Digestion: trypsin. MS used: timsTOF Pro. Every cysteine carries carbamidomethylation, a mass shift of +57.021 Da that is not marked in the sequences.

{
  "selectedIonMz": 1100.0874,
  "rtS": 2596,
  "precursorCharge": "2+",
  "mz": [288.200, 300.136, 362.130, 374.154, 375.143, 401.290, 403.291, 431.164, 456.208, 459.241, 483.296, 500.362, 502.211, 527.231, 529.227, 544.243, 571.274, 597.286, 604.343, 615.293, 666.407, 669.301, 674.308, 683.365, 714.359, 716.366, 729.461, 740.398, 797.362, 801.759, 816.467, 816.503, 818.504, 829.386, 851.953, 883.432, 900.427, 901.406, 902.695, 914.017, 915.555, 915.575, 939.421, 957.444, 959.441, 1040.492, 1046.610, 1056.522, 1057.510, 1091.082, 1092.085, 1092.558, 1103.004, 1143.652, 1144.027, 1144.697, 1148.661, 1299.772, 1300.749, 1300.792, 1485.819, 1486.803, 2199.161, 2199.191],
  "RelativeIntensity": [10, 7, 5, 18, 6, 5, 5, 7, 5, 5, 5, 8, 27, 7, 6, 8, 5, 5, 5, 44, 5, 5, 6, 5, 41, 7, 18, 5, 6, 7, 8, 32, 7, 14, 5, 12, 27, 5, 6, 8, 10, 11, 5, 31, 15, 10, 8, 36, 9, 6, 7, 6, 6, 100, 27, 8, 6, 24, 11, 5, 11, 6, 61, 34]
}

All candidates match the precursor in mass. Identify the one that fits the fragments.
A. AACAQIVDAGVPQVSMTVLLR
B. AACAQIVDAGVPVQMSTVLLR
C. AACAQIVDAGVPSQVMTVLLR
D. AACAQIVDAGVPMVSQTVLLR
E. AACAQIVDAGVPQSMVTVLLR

D. Matches among the b and y ions: 14 for A, 14 for B, 14 for C, 17 for D and 14 for E.

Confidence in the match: 99%
Fragment ions: y10 (1143.652); parent (2199.161); b6 (615.293); b7 (714.359); b11 (1056.522); y7 (816.503); b10 (957.444); b5 (502.211); b9 (900.427); b4 (374.154); y6 (729.461); b8 (829.386); y14 (1485.819); y2 (288.200); y8 (915.555); y4 (500.362); y9 (1046.610); parent-H2O++ (1091.082); b10-H2O (939.421); y3 (401.290); b6-H2O (597.286)